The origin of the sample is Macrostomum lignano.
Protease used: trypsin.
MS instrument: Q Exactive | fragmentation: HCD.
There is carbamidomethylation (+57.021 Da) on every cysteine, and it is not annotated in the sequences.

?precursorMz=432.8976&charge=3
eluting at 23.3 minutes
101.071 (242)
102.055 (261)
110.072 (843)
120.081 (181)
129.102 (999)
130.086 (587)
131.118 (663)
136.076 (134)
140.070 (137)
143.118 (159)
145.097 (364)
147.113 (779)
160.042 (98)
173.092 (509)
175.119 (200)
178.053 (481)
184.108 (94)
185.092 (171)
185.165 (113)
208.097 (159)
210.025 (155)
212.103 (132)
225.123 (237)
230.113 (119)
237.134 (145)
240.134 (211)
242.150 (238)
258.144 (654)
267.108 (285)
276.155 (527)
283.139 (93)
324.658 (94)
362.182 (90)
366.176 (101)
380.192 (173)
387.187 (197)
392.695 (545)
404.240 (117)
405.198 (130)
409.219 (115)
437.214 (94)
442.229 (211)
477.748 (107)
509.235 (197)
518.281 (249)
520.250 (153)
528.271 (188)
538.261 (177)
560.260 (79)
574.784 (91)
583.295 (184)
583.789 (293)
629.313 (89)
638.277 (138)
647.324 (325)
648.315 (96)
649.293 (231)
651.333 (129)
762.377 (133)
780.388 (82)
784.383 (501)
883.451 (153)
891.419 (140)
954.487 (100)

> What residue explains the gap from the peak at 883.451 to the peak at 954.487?
With a residue mass of 71.037, alanine (A) matches the gap of 71.036.

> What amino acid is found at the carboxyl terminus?
K, that is, lysine.

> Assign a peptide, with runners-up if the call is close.
#1 IQTAVHEIEEK - 99%

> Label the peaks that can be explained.
Q immonium at 101.07; E immonium at 102.06; H immonium at 110.07; y1-H2O at 129.10; y1-NH3 at 130.09; int TA-CO at 145.10; y1 at 147.11; int TA at 173.09; int QT-H2O at 212.10; b2-NH3 at 225.12; int QT at 230.11; int VH at 237.13; b2 at 242.15; y2-H2O at 258.14; int HE at 267.11; y2 at 276.16; int HEI-H2O at 362.18; int VHE at 366.18; int HEI at 380.19; y3-H2O at 387.19; y6++ at 392.70; y3 at 405.20; int TAVH at 409.22; int AVHE at 437.21; y7++ at 442.23; y8++ at 477.75; int HEIE at 509.24; y4 at 518.28; y9++ at 528.27; y10-H2O++ at 583.30; y10-NH3++ at 583.79; y5-H2O at 629.31; y5 at 647.32; b7-NH3 at 762.38; y6 at 784.38; y7 at 883.45; y8 at 954.49

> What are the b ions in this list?
b2.